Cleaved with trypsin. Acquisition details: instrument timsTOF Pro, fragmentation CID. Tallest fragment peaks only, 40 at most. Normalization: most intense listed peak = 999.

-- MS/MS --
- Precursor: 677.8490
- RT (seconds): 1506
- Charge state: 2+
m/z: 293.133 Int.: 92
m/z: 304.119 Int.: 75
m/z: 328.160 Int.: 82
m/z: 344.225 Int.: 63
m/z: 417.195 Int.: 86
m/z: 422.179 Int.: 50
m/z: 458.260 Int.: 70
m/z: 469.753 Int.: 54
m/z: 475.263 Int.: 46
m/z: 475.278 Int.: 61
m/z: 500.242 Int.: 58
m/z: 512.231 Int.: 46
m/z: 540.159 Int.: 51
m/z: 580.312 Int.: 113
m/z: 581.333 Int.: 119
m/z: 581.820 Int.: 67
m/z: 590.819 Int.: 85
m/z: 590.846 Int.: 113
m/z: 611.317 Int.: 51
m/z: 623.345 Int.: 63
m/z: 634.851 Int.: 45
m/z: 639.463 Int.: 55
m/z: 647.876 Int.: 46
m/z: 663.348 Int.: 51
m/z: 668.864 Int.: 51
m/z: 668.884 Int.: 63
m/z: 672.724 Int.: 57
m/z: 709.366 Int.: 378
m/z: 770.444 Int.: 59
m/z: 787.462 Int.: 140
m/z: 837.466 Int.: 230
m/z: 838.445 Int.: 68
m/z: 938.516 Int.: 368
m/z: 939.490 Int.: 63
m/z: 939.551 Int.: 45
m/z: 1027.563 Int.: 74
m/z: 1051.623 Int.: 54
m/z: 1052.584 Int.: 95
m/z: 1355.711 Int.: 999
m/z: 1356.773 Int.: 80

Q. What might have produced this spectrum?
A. SSEITKELYER
Probability: 0.99

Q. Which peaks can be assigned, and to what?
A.
ion	m/z
b(3)	304.119
b(4)	417.195
y(7)(2+)	469.753
b(5)-18	500.242
y(4)	580.312
y(9)-18(2+)	581.820
y(9)(2+)	590.819
y(5)	709.366
y(6)	837.466
y(7)	938.516

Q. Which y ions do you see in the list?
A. y4, y5, y6, y7 and y9.

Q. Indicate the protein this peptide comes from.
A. Phospholipase-like protein (PEARLI 4) family protein (C24_LOCUS8322, A0A5S9WZT4), residues 153 to 163 (shared; other genes: 3).

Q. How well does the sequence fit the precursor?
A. The error is +4.3 ppm relative to the theoretical m/z of 677.8461.

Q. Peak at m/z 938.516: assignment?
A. The peak at m/z 938.516 is the ion y(7), which here means the last 7 residues (TKELYER), charge 1+.